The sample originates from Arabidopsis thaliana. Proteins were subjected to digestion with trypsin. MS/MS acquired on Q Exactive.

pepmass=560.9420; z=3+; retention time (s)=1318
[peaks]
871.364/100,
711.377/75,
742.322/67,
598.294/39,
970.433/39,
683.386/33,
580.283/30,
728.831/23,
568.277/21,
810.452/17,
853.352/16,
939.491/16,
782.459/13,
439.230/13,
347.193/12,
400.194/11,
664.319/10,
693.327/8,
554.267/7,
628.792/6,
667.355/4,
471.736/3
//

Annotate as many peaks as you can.
439.230,y3
568.277,y4
742.322,y5
871.364,y6
970.433,y7
400.194,b4
598.294,b6
711.377,b7
810.452,b8
939.491,b9
853.352,y6-H2O
580.283,b6-H2O
347.193,b7-H2O 2+
683.386,a7
782.459,a8

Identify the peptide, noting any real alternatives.
RGEGPTLVEC[Propionamide]ETYR
Confidence: fairly high, 90%

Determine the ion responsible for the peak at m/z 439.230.
The ion y3 gives the peak at m/z 439.230; it corresponds to the last 3 residues (TYR), charge 1+.